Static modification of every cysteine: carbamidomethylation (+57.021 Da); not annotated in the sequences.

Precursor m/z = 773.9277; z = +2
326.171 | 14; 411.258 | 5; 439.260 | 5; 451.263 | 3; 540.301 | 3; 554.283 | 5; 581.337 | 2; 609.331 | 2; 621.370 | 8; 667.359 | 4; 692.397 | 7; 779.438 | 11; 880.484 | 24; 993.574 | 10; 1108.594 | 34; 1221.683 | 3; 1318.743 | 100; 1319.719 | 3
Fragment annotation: no ion series assigned
Proposed peptide: unassigned
Neutral mass: 1545.841 Da

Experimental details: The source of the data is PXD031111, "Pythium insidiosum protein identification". Sample origin: Pythium sp. PV So7. Recorded for this sample: strain: Pi-S; material: cell-free culture filtrate; medium: Sabouraud dextrose broth; time: 7 days; treatment: 37 °C (body temperature). The protease used was trypsin. The mass spectrometer was Bruker Daltonics micrOTOF series.